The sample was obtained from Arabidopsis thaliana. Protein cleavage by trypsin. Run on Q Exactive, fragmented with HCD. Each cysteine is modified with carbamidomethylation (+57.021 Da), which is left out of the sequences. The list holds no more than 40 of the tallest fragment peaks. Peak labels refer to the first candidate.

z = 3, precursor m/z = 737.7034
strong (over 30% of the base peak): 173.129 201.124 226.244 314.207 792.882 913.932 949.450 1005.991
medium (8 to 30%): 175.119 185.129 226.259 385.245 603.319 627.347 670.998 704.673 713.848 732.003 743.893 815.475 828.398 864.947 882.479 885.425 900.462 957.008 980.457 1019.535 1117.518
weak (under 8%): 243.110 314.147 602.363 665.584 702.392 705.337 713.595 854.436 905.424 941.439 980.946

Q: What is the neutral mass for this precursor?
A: Neutral mass: 2210.088 Da; formula: (m/z − 1.00728) × 3.

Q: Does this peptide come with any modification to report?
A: Yes (phosphorylation on S15).

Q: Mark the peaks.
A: 175.119 = y1 +R | 602.363 = y5 | 980.457 = y8 +PNS[Phospho] | 1117.518 = y9 +H | 792.882 = y13^2+ | 828.398 = y14^2+ +A | 885.425 = y15^2+ +N | 913.932 = y16^2+ +G | 949.450 = y17^2+ +A | 1005.991 = y18^2+ +L | 670.998 = y18^3+ | 201.124 = b2 +SI | 314.207 = b3 +L | 385.245 = b4 +A | 627.347 = b7 +GNA | 882.479 = y8-98 | 1019.535 = y9-98 | 743.893 = y13-98^2+ | 864.947 = y16-98^2+ | 905.424 = y16-17^2+ | 900.462 = y17-98^2+ | 957.008 = y18-98^2+ | 173.129 = a2 | 185.129 = internal LA | 243.110 = internal AGN | 314.147 = internal AGNA

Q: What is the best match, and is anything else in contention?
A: SILAGNAPELQHPNS[Phospho]NSILR (high, 85%); alternatively SILAGNAPELQHPNSNS[Phospho]ILR (very low, 10%)
Too few site-determining ions to place the modification firmly.